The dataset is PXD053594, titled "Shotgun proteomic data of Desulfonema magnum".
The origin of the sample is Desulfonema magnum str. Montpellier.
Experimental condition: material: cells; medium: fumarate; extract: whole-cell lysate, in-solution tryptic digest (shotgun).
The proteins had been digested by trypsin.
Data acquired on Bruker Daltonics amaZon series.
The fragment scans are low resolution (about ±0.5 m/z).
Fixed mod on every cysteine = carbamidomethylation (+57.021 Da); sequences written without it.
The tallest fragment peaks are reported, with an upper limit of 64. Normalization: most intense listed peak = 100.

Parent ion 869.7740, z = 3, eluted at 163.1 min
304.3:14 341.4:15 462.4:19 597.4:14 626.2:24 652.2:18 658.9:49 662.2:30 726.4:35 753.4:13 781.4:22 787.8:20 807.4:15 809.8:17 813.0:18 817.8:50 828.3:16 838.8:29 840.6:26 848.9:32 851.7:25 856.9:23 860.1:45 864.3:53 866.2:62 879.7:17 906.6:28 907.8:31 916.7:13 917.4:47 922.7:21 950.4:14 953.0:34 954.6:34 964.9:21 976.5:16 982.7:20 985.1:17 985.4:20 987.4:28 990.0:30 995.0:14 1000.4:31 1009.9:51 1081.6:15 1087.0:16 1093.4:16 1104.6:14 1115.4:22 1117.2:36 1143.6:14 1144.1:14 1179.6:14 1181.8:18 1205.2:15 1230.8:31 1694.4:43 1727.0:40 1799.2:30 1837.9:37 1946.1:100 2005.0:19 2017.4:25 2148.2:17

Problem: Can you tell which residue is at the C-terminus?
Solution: Arginine, written R.

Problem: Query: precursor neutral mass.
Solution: Multiplying (m/z − 1.00728) by 3 gives a neutral mass of 2606.300 Da.

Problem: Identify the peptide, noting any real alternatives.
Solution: {"SIFVSGGFAEALPDKVTILAESAER": "probable"}

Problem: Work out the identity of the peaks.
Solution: {"304.3": "y2", "462.4": "y4", "662.2": "y6", "807.4": "y15 2+", "809.8": "b16 2+", "851.7": "b17-H2O 2+", "917.4": "b18 2+", "964.9": "b19-H2O 2+ or b19-NH3 2+", "1117.2": "b22 2+", "1143.6": "b23-H2O 2+", "1179.6": "b12", "1946.1": "b19"}

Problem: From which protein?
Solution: ATP synthase epsilon chain (atpC, A0A975BWT5), residues 56 to 80.

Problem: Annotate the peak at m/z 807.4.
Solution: m/z 807.4 corresponds to y15 2+, i.e. the last 15 residues (ALPDKVTILAESAER), charge 2+.

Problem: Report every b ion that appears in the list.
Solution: b12, b16, b18, b19 and b22.